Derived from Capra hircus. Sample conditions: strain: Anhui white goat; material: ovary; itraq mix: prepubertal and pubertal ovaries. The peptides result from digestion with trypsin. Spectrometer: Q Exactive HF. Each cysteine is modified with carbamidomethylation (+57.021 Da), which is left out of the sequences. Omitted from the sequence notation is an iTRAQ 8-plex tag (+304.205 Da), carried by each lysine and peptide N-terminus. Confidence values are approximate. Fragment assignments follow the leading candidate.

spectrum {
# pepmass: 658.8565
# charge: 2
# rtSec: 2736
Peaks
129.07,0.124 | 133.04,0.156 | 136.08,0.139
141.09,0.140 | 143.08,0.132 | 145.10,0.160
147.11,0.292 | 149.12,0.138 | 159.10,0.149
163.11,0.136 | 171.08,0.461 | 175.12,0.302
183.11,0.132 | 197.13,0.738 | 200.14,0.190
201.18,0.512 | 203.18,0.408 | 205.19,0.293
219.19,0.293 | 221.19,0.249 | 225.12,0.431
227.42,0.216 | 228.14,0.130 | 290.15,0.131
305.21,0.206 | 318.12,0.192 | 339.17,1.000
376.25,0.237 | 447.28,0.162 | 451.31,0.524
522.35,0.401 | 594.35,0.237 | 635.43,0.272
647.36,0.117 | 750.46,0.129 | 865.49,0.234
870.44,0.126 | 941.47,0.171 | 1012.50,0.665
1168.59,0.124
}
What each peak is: 133.04 (C(cam) immonium); 175.12 (y1+); 318.12 (y2-NH3+); 376.25 (b1+); 447.28 (b2+); 594.35 (b3+); 870.44 (y6+); 941.47 (y7+)
Sequences that fit:
1. AAFLQFCR: 90%
Elemental formula: C53[13C]7H93N16[15N]O14S
Calculated mass: 1315.7014 Da
Mass error: -2.2 ppm
Bond coverage: 4 of 7
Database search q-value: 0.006
From protein: Nuclear pore complex protein Nup133 (NUP133, A0A452G6M0)
Taxon: Capra hircus
Precursor neutral mass: 1315.698 Da
Stretches of unproven order: L4-C7